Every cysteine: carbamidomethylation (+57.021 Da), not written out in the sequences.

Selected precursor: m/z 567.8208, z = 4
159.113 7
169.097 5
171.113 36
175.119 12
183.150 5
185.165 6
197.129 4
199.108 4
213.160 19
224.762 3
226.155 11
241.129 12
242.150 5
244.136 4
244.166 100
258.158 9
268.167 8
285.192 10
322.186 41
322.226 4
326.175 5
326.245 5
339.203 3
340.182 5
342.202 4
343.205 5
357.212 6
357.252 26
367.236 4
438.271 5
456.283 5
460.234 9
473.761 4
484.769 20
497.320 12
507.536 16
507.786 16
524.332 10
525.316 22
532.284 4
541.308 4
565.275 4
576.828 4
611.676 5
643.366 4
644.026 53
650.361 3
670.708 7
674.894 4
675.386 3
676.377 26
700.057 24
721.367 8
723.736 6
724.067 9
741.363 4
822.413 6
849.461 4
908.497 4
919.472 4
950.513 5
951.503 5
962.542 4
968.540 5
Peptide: VAAPPAQREPVALPIDSGRPAR (0.99)
Mods: none | Monoisotopic mass: 2267.2498 Da | Backbone bonds with an ion: 12 of 21 | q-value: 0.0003 | Residues whose order the peaks leave open: A6-E9, P10-V11, P14-D16, S17-R19, P20-A21
Ion assignments:
175.119 → y(1) +R
343.205 → y(3) +PA
643.366 → y(6) +SGR
322.186 → y(6)²⁺
484.769 → y(9)²⁺ +PID
541.308 → y(10)²⁺ +L
576.828 → y(11)²⁺ +A
674.894 → y(13)²⁺ +PV
611.676 → y(17)³⁺
644.026 → y(18)³⁺ +P
676.377 → y(19)³⁺ +P
507.536 → y(19)⁴⁺
700.057 → y(20)³⁺ +A
723.736 → y(21)³⁺ +A
171.113 → b(2) +VA
242.150 → b(3) +A
339.203 → b(4) +P
741.363 → y(7)-NH3
950.513 → y(9)-H2O
951.503 → y(9)-NH3
908.497 → y(17)-NH3²⁺
268.167 → internal PVA
507.786 → y(19)⁴⁺ 13C
724.067 → y(21)³⁺ 13C

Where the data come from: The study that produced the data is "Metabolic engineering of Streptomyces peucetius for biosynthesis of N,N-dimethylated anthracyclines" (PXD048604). Organism of origin: Streptomyces peucetius subsp. caesius. Cleaved with trypsin. Which instrument and fragmentation? Q Exactive HF and HCD.